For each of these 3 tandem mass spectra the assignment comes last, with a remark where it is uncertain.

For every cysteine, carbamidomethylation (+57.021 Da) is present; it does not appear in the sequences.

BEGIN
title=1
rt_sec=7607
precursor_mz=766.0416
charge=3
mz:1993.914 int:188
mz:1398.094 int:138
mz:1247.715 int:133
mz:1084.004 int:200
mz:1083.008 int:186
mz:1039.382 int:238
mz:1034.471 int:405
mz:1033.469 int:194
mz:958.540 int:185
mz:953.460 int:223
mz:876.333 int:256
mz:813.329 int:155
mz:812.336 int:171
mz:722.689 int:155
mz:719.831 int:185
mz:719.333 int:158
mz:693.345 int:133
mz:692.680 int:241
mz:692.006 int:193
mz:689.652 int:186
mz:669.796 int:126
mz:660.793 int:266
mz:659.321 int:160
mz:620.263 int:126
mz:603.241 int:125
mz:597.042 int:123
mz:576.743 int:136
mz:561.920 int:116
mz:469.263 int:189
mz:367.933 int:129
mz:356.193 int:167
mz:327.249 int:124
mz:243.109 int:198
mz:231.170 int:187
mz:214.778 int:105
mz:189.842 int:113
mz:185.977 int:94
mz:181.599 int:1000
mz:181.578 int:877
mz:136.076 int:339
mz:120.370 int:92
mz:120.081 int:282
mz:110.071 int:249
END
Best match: RM[Oxidation]PCAEDYLSVVLNQLCVL
ID confidence: tentative, 60%
Other contenders: RMP[Oxidation]CAEDYLSVVLNQLCVL [doubtful, 35%]
What each peak is (top candidate):
136.08 imm Y
231.17 y2
356.19 int. LNQ
576.74 b9 2+
620.26 b10 2+
660.79 b11-H2O 2+
669.80 b11 2+
719.33 b12 2+
719.83 b12 2+ isotope
812.34 b7-CH4SO
876.33 b7
953.46 b16 2+
958.54 y8
1033.47 b17 2+
1039.38 b8
1083.01 b18 2+

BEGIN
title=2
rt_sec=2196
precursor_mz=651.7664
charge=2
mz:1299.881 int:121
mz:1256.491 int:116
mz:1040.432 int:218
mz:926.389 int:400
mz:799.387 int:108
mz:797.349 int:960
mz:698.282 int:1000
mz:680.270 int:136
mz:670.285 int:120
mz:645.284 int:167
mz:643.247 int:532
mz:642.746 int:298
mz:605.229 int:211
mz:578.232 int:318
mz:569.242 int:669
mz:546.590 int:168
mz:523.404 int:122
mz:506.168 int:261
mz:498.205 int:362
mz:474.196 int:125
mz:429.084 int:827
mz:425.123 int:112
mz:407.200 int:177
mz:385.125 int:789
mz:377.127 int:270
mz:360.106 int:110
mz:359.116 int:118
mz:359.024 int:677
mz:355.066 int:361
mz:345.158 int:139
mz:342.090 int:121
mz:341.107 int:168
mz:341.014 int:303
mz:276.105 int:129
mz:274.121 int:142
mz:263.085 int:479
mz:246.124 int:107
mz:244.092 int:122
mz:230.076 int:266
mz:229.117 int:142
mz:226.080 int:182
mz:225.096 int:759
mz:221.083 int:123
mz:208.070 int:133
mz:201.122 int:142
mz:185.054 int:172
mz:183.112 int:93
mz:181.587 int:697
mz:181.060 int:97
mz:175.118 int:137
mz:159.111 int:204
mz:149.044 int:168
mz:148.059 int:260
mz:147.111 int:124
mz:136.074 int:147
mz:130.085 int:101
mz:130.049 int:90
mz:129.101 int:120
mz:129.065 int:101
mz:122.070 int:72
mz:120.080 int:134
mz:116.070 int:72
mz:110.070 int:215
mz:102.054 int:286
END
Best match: SHCIAEVENDE
ID confidence: confident, 99%
Other contenders: none in contention
What each peak is:
102.05 imm E
110.07 imm H
130.05 y1-H2O
148.06 y1
201.12 int. EV-CO
225.10 b2
226.08 int. EN-H2O
229.12 int. EV
230.08 int. ND
244.09 int. EN
263.09 y2
345.16 int. CIA
359.12 y3-H2O
377.13 y3
385.13 b3
474.20 int. CIAE
498.21 b4
506.17 y4
569.24 b5
578.23 b10 2+
605.23 y5
642.75 precursor-H2O 2+
643.25 precursor-NH3 2+
670.29 a6
680.27 b6-H2O
698.28 b6
797.35 b7
926.39 b8
1040.43 b9

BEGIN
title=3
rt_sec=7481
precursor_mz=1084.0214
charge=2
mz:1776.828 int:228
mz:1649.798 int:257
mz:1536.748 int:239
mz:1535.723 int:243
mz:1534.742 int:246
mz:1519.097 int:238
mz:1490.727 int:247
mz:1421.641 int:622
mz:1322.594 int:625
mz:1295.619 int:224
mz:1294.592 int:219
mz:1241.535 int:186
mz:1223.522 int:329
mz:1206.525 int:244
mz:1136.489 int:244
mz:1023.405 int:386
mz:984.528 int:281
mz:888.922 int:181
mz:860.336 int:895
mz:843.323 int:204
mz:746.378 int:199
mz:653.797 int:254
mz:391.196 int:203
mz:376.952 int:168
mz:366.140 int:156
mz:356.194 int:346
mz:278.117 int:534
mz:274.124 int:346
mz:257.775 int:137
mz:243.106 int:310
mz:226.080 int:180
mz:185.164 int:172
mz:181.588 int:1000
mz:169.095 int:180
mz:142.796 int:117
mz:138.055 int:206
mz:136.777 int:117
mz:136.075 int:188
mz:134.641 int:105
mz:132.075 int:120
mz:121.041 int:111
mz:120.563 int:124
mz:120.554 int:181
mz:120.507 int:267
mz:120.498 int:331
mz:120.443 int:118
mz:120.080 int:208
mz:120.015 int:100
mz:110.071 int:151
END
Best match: RMPCAEDYLSVVLNQLCV
ID confidence: confident, 99%
Other contenders: none in contention
What each peak is:
136.08 imm Y
278.12 y2
356.19 int. LNQ
391.20 y3
746.38 y6
843.32 b7-NH3
860.34 b7
888.92 b15 2+
1023.41 b8
1136.49 b9
1223.52 b10
1294.59 a11
1322.59 b11
1421.64 b12
1534.74 b13
1776.83 b15

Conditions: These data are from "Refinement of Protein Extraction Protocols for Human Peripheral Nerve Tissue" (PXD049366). The sample analysed here came from Homo sapiens. Sample conditions: material: sural nerve tissue, fresh frozen; extract: RIPA buffer, Bullet Blender. Proteins were digested with trypsin. Measured on Orbitrap Eclipse (HCD).